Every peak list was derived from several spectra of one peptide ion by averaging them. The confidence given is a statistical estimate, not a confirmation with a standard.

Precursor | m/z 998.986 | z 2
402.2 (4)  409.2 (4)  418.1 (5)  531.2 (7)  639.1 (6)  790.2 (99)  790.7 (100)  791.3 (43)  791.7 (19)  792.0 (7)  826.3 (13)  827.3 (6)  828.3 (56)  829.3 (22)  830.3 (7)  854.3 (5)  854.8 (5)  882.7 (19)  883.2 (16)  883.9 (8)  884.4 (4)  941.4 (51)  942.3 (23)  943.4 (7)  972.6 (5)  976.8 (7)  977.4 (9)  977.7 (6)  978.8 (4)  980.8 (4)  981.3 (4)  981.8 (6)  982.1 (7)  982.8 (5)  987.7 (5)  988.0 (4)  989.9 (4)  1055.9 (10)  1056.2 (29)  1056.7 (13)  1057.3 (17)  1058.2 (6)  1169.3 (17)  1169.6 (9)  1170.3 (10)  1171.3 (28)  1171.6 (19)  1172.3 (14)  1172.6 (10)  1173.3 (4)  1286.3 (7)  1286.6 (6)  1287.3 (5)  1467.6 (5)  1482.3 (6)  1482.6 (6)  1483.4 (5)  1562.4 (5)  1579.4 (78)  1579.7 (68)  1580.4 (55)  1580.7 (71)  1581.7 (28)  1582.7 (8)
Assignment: TMGKPPVDDDIPAEEQVR 0.99
PTMs: none
Molecular formula: C84H137N23O31S
Theoretical neutral mass: 1995.9572 Da
Bond coverage: 9 of 17
Source protein: Phosphoglycolate phosphatase (gph, P32662)
Residues: 75-92
Residues the ladder does not order: T1-M2, P6-V7, D9-I11, P12-E14, Q16-R18
Fragment assignments: y3 402.2, b4 418.1, y4 531.2, y14²⁺ 790.7, b8 826.3, b8+i 827.3, y7 828.3, y7+i 829.3, y15²⁺ 854.3, y16²⁺ 882.7, y8 or b9 941.4, p-H2O²⁺ 989.9, b10 or y9 1056.2, b11 1169.3, y10 1171.3, y11 1286.6, y13 1482.6, y13+i 1483.4, y14 1579.4

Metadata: The sample analysed here came from Escherichia coli. Tandem mass spectra were obtained by CID. Fragment m/z values are accurate only to about 0.5.